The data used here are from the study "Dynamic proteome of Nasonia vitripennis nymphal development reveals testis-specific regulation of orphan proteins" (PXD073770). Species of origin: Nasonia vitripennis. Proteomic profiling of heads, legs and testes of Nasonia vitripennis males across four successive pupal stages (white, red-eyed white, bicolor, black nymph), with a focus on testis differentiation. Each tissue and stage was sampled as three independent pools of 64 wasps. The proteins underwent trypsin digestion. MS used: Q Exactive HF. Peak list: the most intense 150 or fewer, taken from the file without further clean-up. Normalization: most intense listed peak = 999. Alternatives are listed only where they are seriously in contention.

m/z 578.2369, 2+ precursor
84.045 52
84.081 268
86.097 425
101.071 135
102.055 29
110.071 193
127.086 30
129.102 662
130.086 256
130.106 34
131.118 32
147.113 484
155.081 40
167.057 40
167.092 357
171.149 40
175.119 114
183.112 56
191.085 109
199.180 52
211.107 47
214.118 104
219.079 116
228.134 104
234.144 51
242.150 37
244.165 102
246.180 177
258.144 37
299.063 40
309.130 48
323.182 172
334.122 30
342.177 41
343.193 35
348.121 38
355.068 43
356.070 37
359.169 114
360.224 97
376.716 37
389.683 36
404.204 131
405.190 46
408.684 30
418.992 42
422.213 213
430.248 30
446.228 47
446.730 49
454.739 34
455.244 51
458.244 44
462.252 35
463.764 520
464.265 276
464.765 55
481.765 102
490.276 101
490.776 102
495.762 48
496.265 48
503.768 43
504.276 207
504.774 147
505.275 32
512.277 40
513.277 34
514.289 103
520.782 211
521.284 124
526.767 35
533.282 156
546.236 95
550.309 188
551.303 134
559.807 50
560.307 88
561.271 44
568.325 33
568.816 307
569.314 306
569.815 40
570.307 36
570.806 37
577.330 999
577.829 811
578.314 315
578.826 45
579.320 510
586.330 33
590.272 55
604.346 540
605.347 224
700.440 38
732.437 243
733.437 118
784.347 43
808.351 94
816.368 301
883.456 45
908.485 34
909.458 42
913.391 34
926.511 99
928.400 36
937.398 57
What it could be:
* M(ox)AEC(cam)GEDISK, probability 99%
Molecular formula: C44H74N12O20S2 | Bonds covered: 5 of 9 | Stretches of unproven order: M1-A2, C4-E6, D7-I8
Annotated peaks:
84.05	imm(E-H2O)
84.08	imm(K-NH3)
86.10	imm(L/I)
102.06	imm(E)
129.10	y(1)-H2O
130.09	y(1)-NH3
130.11	y(1)-H2O isotope
147.11	y(1)
155.08	b(2)-CH4SO
191.09	a(2)
219.08	b(2)
234.14	y(2)
348.12	b(3)
462.25	y(4)
546.24	p-CH4SO++
808.35	y(7)
937.40	y(8)